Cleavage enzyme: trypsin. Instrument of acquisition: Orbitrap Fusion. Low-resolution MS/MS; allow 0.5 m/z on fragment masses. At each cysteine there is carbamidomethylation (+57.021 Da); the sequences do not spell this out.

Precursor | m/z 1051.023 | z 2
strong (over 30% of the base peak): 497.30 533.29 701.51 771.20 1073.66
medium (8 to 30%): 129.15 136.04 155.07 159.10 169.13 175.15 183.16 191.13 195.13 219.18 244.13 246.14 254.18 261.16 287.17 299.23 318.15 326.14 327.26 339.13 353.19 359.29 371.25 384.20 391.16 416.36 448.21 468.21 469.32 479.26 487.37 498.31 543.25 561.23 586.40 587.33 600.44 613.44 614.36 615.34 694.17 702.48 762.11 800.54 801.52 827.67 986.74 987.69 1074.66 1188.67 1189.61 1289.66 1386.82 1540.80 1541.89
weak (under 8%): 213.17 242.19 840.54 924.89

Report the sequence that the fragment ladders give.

The precursor sits at m/z 1051.023 with charge 2+, so the neutral mass is 2100.031 Da.

y series read C-terminus first; origin at water plus a proton (19.018):
y1 175.15: +156.13 = R
y2 246.14: +70.99 = A
y3 359.29: +113.15 = L/I
y4 416.36: +57.07 = G
y5 487.37: +71.01 = A
y6 600.44: +113.07 = L/I
y7 701.51: +101.07 = T
y8 800.54: +99.03 = V
y9 986.74: +186.20 = W
y10 1073.66: +86.92 = S
y11 1188.67: +115.01 = D
y12 1289.66: +100.99 = T
y13 1386.82: +97.16 = P
y15 1540.80: +153.98 = maybe G + P; order not shown
What is left from the last y ion to MH+: 560.24 = a gap (residues unknown)

Series: b; read from: N-terminus; start: a proton (1.007):
b2 219.18: +218.17 = maybe A + F, or A + M(+15.99), or M + S; order not shown
b4 391.16: +171.98 = maybe A + T, or D + G; order not shown
b5 448.21: +57.05 = G
b6 561.23: +113.02 = L/I

Putting the steps together: [218.17][171.98]GL[153.98]PTDSWVTLAGLAR. This is not a full sequence. Leu and Ile weigh the same, so both are written L.

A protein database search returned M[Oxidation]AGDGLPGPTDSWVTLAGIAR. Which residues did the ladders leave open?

218.17: M[Oxidation]A, 218.073 by calculation
171.98: GD, 172.048 by calculation
153.98: PG, 154.074 by calculation
Peptide mass: 2100.031 Da (calculated).

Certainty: 0.99
Marked peaks: y1 = 175.15, y2 = 246.14, y3 = 359.29, y4 = 416.36, y5 = 487.37, y6 = 600.44, y7 = 701.51, y8 = 800.54, y9 = 986.74, y10 = 1073.66, y11 = 1188.67, y12 = 1289.66, y13 = 1386.82, y13^2 = 694.17, y15 = 1540.80, y15^2 = 771.20, y16^2 = 827.67, b2 = 219.18, b4 = 391.16, b5 = 448.21, b6 = 561.23, y5-18 = 469.32, y15-18^2 = 762.11, b6-18 = 543.25, a2 = 191.13, a6 = 533.29, W immonium = 159.10, y7 isotope = 702.48, y8 isotope = 801.52, y9 isotope = 987.69, y10 isotope = 1074.66